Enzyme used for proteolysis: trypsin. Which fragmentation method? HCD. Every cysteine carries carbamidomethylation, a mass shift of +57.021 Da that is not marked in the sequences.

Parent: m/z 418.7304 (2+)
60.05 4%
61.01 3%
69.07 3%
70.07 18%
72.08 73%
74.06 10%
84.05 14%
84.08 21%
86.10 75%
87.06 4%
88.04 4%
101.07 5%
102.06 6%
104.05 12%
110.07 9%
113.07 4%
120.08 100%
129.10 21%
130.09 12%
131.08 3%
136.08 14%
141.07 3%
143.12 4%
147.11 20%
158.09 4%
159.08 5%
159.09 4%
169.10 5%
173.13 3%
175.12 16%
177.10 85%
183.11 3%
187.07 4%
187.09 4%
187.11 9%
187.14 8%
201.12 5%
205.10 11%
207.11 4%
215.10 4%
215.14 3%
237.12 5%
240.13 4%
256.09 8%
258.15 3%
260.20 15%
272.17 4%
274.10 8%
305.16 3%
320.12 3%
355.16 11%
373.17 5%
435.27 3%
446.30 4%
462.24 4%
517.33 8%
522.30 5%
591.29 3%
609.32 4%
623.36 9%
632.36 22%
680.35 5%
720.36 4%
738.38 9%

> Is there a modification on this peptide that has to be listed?
No.

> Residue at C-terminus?
Lysine [K].

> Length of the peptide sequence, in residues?
8 residues.

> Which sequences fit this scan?
1. GFDASVLK: 98%

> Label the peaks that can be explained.
147.11	y1+
260.20	y2+
446.30	y4+
517.33	y5+
632.36	y6+
205.10	b2+
320.12	b3+
129.10	y1-H2O+
130.09	y1-NH3+
215.14	y4-NH3++
187.09	b2-H2O+
177.10	a2+
131.08	int. AS-CO
141.07	int. AS-H2O
159.08	int. AS
169.10	int. SV-H2O
187.11	int. SV
240.13	int. ASV-H2O
256.09	int. DAS-H2O
258.15	int. ASV
274.10	int. DAS
373.17	int. DASV
60.05	imm. S
72.08	imm. V
84.08	imm. K-NH3
86.10	imm. L/I
88.04	imm. D
120.08	imm. F

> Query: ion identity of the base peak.
Ion imm. F is the peak at m/z 120.08: the immonium ion of phenylalanine.

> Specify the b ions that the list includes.
b2 and b3.

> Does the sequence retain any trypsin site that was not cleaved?
No missed sites.

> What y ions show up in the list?
y1, y2, y4, y5 and y6.